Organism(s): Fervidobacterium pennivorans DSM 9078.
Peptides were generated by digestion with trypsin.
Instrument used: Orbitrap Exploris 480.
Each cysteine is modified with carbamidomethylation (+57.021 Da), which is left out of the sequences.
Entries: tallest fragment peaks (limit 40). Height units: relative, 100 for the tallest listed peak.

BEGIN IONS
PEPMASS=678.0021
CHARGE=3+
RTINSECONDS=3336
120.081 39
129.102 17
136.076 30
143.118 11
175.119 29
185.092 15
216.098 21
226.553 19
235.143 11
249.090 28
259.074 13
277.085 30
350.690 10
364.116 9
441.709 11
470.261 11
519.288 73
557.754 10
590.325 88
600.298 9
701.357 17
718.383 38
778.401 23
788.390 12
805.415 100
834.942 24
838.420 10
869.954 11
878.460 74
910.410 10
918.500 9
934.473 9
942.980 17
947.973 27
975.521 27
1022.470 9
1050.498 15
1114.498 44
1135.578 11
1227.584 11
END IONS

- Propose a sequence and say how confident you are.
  {"M[+15.9949]ESINRYFGISQAGSTVR": "99%"}

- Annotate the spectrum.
  y1 (175.119), y5 (519.288), y6 (590.325), y7 (718.383), y8 (805.415), y9 (918.500), y10 (975.521), y14++ (778.401), y15++ (834.942), y16++ (878.460), y17++ (942.980), b2 (277.085), b3 (364.116), b7 (910.410), b9 (1114.498), b9++ (557.754), b10 (1227.584), y7-NH3 (701.357), y7-H2O++ (350.690), y8-NH3 (788.390), y16-NH3++ (869.954), y17-NH3++ (934.473), b2-H2O (259.074), b9-CH4SO (1050.498), a2 (249.090), internal SQ (216.098), immonium F (120.081), immonium Y (136.076)

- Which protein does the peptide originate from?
  Permease (Ferpe_0594, H9UB31), residues 1 to 18.

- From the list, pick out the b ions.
  b2, b3, b7, b9 and b10.

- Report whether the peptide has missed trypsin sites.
  Missed after R6; count 1.